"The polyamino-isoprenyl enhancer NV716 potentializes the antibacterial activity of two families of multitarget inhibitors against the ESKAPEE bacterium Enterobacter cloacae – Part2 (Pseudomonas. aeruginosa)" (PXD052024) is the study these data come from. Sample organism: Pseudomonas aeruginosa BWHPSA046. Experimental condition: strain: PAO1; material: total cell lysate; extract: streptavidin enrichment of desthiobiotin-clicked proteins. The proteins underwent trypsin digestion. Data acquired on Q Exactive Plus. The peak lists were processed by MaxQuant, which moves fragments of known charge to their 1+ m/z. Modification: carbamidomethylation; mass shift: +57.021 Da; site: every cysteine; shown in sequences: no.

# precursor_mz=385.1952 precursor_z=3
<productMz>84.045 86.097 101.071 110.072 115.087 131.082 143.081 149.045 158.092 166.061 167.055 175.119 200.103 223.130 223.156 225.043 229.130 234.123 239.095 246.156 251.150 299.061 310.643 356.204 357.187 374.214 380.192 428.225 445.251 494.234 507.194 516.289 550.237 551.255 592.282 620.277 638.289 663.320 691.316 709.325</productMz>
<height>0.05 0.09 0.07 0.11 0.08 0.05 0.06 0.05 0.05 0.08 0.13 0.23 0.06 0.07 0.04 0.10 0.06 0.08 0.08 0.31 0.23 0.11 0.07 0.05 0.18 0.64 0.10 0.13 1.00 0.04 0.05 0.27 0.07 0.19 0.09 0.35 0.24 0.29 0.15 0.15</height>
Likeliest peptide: IHEGGGSAAQAR
Chance of being right: 99%
Mods: none
Elemental formula: C46H76N18O17
Mass error: +0.2 ppm
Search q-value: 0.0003
Residues the ladder does not order: I1-H2
What each peak is: {"84.045": "imm(E-H2O)", "86.097": "imm(L/I)", "101.071": "imm(Q)", "110.072": "imm(H)", "115.087": "internal AA-CO", "143.081": "internal AA", "158.092": "y(1)-NH3", "175.119": "y(1)", "200.103": "internal AQ", "223.130": "y(4)++", "223.156": "a(2)", "229.130": "y(2)-NH3", "246.156": "y(2)", "251.150": "b(2)", "310.643": "b(7)-H2O++", "356.204": "y(3)-H2O", "357.187": "y(3)-NH3", "374.214": "y(3)", "380.192": "b(3)", "428.225": "y(4)-NH3", "445.251": "y(4)", "494.234": "b(5)", "516.289": "y(5)", "551.255": "b(6)", "620.277": "b(7)-H2O", "638.289": "b(7)", "691.316": "b(8)-H2O", "709.325": "b(8)"}